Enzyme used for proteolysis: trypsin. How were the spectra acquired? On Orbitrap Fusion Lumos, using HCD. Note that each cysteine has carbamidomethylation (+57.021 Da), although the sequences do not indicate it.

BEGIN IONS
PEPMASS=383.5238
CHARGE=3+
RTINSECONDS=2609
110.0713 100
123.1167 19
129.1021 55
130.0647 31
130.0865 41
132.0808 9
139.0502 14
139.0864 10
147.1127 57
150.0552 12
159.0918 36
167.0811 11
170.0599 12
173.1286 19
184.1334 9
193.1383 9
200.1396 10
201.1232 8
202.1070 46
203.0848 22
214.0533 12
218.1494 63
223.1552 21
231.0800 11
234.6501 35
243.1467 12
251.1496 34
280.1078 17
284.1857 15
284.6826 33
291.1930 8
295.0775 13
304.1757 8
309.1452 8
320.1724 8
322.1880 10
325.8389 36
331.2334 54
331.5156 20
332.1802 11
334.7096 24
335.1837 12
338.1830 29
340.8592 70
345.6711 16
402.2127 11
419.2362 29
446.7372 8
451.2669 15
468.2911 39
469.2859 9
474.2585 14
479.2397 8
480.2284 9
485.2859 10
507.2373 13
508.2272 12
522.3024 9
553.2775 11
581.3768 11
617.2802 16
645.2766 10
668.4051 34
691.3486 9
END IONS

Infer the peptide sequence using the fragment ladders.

Given a precursor m/z of 383.5238 and a charge of 3+, the neutral mass equals 1147.550 Da.

We read the y series from the C-terminus, starting from water plus a proton (19.018):
y1 147.1127: +128.0949 = K
y2 218.1494: +71.0367 = A
y3 331.2334: +113.0840 = L/I
y4 468.2911: +137.0577 = H
y5 581.3768: +113.0857 = L/I
y6 668.4051: +87.0283 = S
Difference between MH+ and the last y ion: 480.15 = a stretch that the mass alone does not identify

Together the steps give (480.15 Da)SLHLAK, with each open stretch written as its mass. Any L could be I.

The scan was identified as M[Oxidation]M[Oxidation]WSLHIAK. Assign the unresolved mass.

M[Oxidation]M[Oxidation]W accounts for the 480.15 gap (calc. 480.150).
Calculated mass 1147.552 Da; observed 1147.550 Da.

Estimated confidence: high, 99%
Fragment matches:
110.0713  immonium H
218.1494  y2
147.1127  y1
129.1021  y1-H2O
331.2334  y3
130.0865  y1-NH3
468.2911  y4
159.0918  immonium W
234.6501  y4++
251.1496  internal-LH
668.4051  y6
338.1830  internal-SLH
419.2362  y7-NH3++
334.7096  y6++
223.1552  internal-LH-CO
451.2669  y4-NH3
295.0775  b2
231.0800  b2-CH4SO
581.3768  y5
200.1396  y2-H2O
322.1880  internal-HIA
201.1232  y2-NH3
320.1724  internal-SLH-H2O
291.1930  y5++